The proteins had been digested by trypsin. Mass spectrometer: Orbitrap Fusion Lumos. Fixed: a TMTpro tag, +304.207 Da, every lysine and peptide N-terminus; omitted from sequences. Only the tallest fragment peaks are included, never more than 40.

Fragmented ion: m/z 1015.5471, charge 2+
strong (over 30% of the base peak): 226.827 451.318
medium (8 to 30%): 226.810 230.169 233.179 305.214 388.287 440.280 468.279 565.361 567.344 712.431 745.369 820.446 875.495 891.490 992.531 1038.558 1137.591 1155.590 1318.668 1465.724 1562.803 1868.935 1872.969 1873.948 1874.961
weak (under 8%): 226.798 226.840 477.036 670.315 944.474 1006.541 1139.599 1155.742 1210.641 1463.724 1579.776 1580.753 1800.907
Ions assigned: 451.318 = y1 +K, 565.361 = y2 +N, 712.431 = y3 +F, 875.495 = y4 +Y, 1038.558 = y5 +Y, 1139.599 = y6 +T, 1210.641 = y7 +A, 1463.724 = y10 +D[-18.0106]VG, 1562.803 = y11 +V, 468.279 = b1 +Y, 567.344 = b2 +V, 820.446 = b5 +D[-18.0106]VG, 891.490 = b6 +A, 992.531 = b7 +T, 1155.590 = b8 +Y, 1318.668 = b9 +Y, 1465.724 = b10 +F, 1579.776 = b11 +N, 1137.591 = b8-H2O, 440.280 = a1, 1006.541 = precursor-H2O++, 305.214 = tag ion
Peptide call: YVD[-18.0106]VGATYYFNK
Conf.: strong, 85%
Modified residues: dehydration on D3 | Formula: C85[13C]14H142N16[15N]4O25 | Mass error: -0.5 ppm | Intensity explained: 54% | Bonds covered: 9 of 11 | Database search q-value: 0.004 | Observed mass: 2029.080 Da | Residues whose order the peaks leave open: D3-G5